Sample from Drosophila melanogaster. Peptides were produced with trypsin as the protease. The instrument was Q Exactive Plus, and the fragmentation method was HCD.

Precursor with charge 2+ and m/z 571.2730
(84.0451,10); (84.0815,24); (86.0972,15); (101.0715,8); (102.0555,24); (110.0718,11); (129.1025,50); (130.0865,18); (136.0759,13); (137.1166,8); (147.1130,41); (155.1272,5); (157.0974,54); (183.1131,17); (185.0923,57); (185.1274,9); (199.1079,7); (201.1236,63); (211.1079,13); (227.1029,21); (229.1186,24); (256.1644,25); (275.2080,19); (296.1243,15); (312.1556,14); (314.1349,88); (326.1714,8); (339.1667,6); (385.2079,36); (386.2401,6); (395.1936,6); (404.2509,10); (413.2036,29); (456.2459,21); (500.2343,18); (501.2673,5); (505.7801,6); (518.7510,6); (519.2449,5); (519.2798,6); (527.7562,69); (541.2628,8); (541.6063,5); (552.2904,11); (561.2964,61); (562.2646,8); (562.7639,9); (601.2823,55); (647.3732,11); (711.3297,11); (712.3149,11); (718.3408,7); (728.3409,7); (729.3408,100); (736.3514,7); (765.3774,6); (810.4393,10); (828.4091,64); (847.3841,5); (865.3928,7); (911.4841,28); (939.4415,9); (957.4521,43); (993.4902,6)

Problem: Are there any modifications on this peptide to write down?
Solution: Reportable modification: yes; a heavy SILAC label on R10.

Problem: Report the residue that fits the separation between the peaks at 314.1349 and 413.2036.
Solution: The peaks are 99.0687 apart, matching valine (V) with residue mass 99.0684.

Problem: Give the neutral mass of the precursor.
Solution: First m/z − 1.00728, then × 2: 1140.531 Da.

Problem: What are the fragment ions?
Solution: 185.1274 = y1 +R(+10.01), 256.1644 = y2 +A, 385.2079 = y3 +E, 500.2343 = y4 +D, 601.2823 = y5 +T, 729.3408 = y6 +Q, 828.4091 = y7 +V, 957.4521 = y8 +E, 527.7562 = y9(2+) +P, 185.0923 = b2 +SP, 314.1349 = b3 +E, 413.2036 = b4 +V, 541.2628 = b5 +Q, 711.3297 = y6-H2O, 712.3149 = y6-NH3, 939.4415 = y8-H2O, 518.7510 = y9-H2O(2+), 519.2449 = y9-NH3(2+), 296.1243 = b3-H2O, 395.1936 = b4-H2O, 157.0974 = a2, 562.2646 = precursor-H2O(2+), 562.7639 = precursor-NH3(2+), 199.1079 = internal PE-CO, 201.1236 = internal EV-CO, 211.1079 = internal EV-H2O, 227.1029 = internal PE, 229.1186 = internal EV, 326.1714 = internal PEV, 84.0451 = immonium E-H2O, 101.0715 = immonium Q, 102.0555 = immonium E

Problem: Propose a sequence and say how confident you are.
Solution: SPEVQTDEAR(+10.01), high

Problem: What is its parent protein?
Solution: Nuclear pore complex protein Nup75 (Nup75, A1YK02), residues 124 to 133 (not unique: other genes encoding it, 1).